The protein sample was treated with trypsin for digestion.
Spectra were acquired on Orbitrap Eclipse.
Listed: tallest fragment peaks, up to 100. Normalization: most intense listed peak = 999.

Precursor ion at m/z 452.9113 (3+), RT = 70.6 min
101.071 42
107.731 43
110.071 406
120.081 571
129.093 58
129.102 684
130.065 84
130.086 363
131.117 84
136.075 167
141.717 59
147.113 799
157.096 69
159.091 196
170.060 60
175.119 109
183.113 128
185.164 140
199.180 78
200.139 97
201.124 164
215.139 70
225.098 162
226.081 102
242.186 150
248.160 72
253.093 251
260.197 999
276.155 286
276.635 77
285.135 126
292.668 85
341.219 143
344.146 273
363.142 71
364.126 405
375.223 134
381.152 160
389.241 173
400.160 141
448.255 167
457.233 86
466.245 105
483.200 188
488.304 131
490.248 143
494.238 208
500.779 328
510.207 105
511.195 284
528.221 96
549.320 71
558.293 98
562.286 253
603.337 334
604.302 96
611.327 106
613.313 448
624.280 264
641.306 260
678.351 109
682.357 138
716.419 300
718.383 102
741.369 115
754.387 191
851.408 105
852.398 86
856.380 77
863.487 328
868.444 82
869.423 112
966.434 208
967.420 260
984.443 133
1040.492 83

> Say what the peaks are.
147.113 y1 | 260.197 y2 | 375.223 y3 | 490.248 y4 | 603.337 y5 | 716.419 y6 | 863.487 y7 | 500.779 y8(2+) | 558.293 y9(2+) | 494.238 b4 | 641.306 b5 | 754.387 b6 | 129.102 y1-H2O | 130.086 y1-NH3 | 242.186 y2-H2O | 613.313 y10-H2O(2+) | 624.280 b5-NH3 | 225.098 DH-CO internal | 253.093 DH internal | 285.135 HF internal | 344.146 LDD internal | 381.152 QDH internal | 400.160 DHF internal | 457.233 LLDD internal | 528.221 QDHF internal | 101.071 imm(Q) | 110.071 imm(H) | 120.081 imm(F)

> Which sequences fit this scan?
IQDHFLLDDLK (confidence 0.99)

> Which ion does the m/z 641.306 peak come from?
Ion: b5. m/z: 641.306. Corresponds to the first 5 residues (IQDHF), charge 1+.

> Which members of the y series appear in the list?
y1, y2, y3, y4, y5, y6, y7, y8 and y9.